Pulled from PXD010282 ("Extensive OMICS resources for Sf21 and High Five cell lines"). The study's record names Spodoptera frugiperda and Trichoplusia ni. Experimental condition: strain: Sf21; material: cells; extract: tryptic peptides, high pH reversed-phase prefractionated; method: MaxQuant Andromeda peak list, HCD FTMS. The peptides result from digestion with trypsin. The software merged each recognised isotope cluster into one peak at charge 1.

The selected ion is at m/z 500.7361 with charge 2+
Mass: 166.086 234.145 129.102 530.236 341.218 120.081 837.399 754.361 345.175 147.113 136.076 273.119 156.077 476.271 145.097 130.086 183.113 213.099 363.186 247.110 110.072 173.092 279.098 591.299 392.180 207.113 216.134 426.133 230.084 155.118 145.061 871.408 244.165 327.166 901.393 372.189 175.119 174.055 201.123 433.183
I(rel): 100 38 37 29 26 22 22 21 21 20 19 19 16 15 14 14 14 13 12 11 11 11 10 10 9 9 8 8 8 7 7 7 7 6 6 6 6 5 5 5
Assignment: VM(ox)YDIESK
Probability: 99%
Modifications: oxidation on M2 | Formula: C43H69N9O16S | Calculated monoisotopic mass: 999.4583 Da | Error: -0.7 ppm | Explained intensity: 45% | Bond coverage: 7 of 7
Assigned peaks: 129.102 y1-18, 130.086 y1-17, 136.076 Y immonium, 147.113 y1, 183.113 b2-64, 216.134 y2-18, 234.145 y2, 247.110 b2, 345.175 y3-18, 363.186 y3, 392.180 int. YDI, 426.133 int. M(ox)YD, 476.271 y4, 591.299 y5, 754.361 y6, 837.399 y7-64, 901.393 y7